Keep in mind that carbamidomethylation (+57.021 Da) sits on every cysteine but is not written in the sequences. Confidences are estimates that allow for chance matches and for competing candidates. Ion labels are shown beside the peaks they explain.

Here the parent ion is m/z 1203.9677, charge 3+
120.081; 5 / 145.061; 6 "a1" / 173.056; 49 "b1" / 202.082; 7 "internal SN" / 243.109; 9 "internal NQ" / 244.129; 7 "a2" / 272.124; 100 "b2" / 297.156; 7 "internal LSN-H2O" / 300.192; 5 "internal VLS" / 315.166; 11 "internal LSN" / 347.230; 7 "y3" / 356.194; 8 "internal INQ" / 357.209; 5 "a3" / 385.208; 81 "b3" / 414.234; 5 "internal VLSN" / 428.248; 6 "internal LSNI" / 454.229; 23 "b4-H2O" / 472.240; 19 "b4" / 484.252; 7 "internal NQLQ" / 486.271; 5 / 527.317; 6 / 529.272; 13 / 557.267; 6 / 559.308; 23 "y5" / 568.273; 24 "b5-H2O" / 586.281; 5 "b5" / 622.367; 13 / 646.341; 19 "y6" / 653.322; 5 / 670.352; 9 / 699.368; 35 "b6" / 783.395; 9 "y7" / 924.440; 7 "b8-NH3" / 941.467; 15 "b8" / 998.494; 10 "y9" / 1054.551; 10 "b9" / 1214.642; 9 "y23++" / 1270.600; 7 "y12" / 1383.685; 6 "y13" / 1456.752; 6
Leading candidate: [Carbamyl]-EVLSNINQLQPLIATHADLLLNSASQHSPDSLK
Estimated probability: 0.99
Bonds covered: 16 of 32
Observed mass: 3608.881 Da
Residues whose order the peaks leave open: N7-Q8, P11-L20, N22-A24, S25-Q26, P29-D30, S31-K33

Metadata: Sample from Homo sapiens. Protease used: trypsin. Peptides were fragmented with HCD.